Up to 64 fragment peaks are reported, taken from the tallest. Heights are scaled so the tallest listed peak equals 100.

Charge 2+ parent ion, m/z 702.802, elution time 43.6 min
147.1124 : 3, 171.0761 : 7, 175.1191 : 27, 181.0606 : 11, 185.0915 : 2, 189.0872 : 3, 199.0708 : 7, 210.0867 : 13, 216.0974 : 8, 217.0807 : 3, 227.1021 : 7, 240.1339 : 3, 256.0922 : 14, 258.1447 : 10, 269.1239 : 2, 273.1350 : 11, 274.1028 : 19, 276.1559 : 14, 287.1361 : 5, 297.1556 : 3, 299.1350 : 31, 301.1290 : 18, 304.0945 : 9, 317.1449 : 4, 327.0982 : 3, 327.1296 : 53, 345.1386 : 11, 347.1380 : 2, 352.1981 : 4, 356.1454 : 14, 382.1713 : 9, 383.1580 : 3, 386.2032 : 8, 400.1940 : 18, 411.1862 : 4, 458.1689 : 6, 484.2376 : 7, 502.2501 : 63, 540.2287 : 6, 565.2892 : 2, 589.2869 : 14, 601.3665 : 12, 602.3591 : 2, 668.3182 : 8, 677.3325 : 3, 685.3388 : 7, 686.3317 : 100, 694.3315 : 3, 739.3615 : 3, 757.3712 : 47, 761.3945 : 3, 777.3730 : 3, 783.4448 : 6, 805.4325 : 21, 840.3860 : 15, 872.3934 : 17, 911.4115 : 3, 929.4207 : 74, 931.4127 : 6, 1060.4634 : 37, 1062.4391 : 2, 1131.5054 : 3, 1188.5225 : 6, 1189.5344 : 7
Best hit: ESGAMGDAPSPEEK, 99%
Chemical formula: C56H89N15O25S
Share of listed intensity explained: 69%
Backbone bonds with an ion: 11 of 13
Protein's organism: Rattus norvegicus
Residues whose order the peaks leave open: E1-S2, P11-E12
Peaks accounted for:
* 147.1124 = y1
* 276.1559 = y2
* 502.2501 = y4
* 589.2869 = y5
* 686.3317 = y6
* 757.3712 = y7
* 872.3934 = y8
* 929.4207 = y9
* 1060.4634 = y10
* 1131.5054 = y11
* 1188.5225 = y12
* 217.0807 = b2
* 274.1028 = b3
* 345.1386 = b4
* 258.1447 = y2-H2O
* 484.2376 = y4-H2O
* 668.3182 = y6-H2O
* 739.3615 = y7-H2O
* 911.4115 = y9-H2O
* 199.0708 = b2-H2O
* 256.0922 = b3-H2O
* 327.1296 = b4-H2O
* 458.1689 = b5-H2O
* 189.0872 = a2
* 317.1449 = a4
* 185.0915 = PS internal
* 216.0974 = SGA internal
* 227.1021 = PE internal
* 304.0945 = MGD internal
* 347.1380 = SGAM internal
* 356.1454 = PEE internal
* 411.1862 = PSPE internal
* 540.2287 = PSPEE internal
* 1189.5344 = y12 isotope

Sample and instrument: The sample derives from Rattus norvegicus. The sample: material: beta cell line (insulinoma cells); extract: anti-FLAG co-immunoprecipitate, on-bead tryptic digest. Digestion: trypsin. Fragment spectra were generated by HCD and measured on Q Exactive.